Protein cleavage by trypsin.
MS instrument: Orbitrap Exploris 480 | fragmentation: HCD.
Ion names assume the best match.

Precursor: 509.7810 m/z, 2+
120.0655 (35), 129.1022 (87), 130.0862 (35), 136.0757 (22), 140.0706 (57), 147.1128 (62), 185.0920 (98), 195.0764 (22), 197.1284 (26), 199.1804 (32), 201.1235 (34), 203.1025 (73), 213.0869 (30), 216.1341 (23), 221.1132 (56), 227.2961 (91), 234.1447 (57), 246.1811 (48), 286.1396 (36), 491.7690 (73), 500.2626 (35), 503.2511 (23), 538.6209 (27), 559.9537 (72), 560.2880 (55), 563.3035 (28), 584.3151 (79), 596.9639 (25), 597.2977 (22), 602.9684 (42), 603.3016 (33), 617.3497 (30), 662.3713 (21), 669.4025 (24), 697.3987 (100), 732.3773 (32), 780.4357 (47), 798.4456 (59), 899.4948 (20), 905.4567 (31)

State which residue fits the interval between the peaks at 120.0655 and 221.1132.
The peaks are 101.0477 apart, matching threonine (T) with residue mass 101.0477.

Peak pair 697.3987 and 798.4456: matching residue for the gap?
With a residue mass of 101.0477, threonine (T) matches the gap of 101.0469.

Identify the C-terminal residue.
That is threonine (T).

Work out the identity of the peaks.
120.0655 y1; 203.1025 y2-H2O; 221.1132 y2; 584.3151 b5; 669.4025 a6; 697.3987 b6; 780.4357 b7-H2O; 798.4456 b7; 899.4948 b8

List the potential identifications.
NRDVVLTTT (0.98)

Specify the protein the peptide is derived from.
Complement component C9 (C9, P02748), residues 310 to 318.